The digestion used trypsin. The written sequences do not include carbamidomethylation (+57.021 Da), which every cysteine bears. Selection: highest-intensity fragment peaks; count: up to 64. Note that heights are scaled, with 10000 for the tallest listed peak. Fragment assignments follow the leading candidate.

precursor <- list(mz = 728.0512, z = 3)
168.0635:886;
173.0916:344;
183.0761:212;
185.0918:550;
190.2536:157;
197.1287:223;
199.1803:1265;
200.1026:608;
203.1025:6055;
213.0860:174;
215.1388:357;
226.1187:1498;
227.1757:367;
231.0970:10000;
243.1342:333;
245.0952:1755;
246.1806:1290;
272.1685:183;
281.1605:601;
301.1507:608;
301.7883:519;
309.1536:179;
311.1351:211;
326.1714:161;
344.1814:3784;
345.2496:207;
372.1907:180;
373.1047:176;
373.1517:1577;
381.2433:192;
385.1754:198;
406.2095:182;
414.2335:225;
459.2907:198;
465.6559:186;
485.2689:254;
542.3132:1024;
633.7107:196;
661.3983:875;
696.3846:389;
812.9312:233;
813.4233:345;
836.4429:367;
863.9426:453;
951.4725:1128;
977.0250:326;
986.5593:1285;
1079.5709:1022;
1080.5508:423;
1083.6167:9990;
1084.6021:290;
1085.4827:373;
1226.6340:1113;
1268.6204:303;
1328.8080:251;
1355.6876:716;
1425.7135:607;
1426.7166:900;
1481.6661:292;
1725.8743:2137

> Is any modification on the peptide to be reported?
No modifications to list.

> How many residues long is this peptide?
19 amino acid residues.

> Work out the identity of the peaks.
ion	m/z
y2	246.1806
y3	345.2496
y4	459.2907
y7	836.4429
y8	951.4725
y9	1079.5709
y10	1226.6340
y12	1425.7135
y14^2+	812.9312
y15	1725.8743
b2	231.0970
b3	344.1814
b2-18	213.0860
b3-18	326.1714
a2	203.1025
int. TA	173.0916
int. IT-18	197.1287
int. LI-28	199.1803
int. AQ	200.1026
int. IT	215.1388
int. LI	227.1757
int. EL	243.1342
int. TAQ	301.1507
int. ITAQ	414.2335
y12 13C	1426.7166

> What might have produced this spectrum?
TELITAQAQFKDFETNVVK - 99%

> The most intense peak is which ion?
The peak at m/z 231.0970 belongs to b2, i.e. the first 2 residues (TE), charge 1+.